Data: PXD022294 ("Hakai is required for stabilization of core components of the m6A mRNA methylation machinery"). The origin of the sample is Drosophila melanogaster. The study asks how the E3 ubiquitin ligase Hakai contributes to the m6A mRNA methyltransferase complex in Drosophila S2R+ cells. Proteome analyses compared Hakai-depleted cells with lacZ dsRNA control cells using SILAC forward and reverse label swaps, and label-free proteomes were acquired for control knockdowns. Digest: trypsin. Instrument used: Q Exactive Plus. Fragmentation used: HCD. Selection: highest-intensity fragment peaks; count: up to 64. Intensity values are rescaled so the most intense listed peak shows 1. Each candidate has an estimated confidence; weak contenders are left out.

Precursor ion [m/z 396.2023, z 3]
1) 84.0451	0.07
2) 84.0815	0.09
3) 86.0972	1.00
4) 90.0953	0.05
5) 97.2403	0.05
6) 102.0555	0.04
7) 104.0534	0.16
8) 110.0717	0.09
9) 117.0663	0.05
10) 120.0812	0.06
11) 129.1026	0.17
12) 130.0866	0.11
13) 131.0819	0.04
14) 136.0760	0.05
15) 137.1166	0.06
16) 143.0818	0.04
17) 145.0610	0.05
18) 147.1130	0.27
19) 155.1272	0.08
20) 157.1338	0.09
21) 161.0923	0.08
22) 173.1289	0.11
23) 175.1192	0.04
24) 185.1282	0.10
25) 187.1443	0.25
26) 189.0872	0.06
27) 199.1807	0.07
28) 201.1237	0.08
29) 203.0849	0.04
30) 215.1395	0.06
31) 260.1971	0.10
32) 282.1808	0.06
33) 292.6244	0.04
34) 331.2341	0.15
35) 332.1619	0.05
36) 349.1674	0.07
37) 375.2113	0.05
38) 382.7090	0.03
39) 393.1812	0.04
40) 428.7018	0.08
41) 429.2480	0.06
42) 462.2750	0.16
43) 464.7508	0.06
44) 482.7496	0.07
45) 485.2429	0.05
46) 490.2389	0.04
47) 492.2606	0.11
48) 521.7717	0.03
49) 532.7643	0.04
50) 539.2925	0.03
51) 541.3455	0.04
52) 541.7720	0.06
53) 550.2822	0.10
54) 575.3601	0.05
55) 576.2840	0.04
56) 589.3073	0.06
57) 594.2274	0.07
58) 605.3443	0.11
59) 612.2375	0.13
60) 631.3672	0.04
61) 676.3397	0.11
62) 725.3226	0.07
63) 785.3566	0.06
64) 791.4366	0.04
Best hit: SGNHSEIMALK
Confidence in the match: 99%
PTMs: none
Theoretical neutral mass: 1185.5812 Da
Intensity explained: 58%
Bond coverage: 9 of 10
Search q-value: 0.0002
Protein match: Rho GTPase-activating protein 68F (RhoGAP68F, Q9VTU3)
Taxon: Drosophila melanogaster
Measured neutral mass: 1185.585 Da
Annotated peaks:
147.11  y1
260.20  y2
331.23  y3
462.28  y4
575.36  y5
791.44  y7
464.75  y8^2+
521.77  y9^2+
550.28  y10^2+
145.06  b2
612.24  b6
725.32  b7
129.10  y1-18
130.09  y1-17
541.77  y10-17^2+
594.23  b6-18
117.07  a2
157.13  internal-AL-28
185.13  internal-AL
203.08  internal-MA
84.05  immonium E-18
84.08  immonium K-17
86.10  immonium L/I
102.06  immonium E
104.05  immonium M
110.07  immonium H